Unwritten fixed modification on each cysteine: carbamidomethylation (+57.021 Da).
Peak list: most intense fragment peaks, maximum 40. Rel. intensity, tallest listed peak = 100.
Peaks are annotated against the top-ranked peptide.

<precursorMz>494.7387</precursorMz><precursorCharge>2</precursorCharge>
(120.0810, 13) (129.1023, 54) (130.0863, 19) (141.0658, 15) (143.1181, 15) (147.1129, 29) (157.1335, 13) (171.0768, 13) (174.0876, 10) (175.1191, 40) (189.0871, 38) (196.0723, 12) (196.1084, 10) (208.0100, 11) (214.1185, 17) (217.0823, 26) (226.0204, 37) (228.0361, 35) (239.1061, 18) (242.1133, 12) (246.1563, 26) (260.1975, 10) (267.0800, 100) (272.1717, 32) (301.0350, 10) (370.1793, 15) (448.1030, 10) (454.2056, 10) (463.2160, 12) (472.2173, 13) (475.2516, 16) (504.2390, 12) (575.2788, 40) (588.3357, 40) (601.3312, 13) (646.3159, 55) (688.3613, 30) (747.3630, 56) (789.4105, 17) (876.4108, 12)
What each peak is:
- y1 +R, 175.1191
- y2 +A, 246.1563
- y4 +EE, 504.2390
- y5 +A, 575.2788
- y6 +A, 646.3159
- y7 +T, 747.3630
- b1 +(+26)-N, 141.0658
- b2 +T, 242.1133
- a2, 214.1185
Proposed sequence: (+26)-NTTAAEEAR
Assignment confidence: 0.80
Measured neutral mass: 987.463 Da

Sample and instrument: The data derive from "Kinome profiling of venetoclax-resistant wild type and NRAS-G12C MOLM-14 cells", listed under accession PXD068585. Material from Homo sapiens was analysed. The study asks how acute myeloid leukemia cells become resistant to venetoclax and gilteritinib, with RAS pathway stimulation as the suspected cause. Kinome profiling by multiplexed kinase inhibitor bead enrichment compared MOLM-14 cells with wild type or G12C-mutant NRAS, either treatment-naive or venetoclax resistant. Digested with trypsin. Fragmentation: HCD; instrument: Q Exactive HF.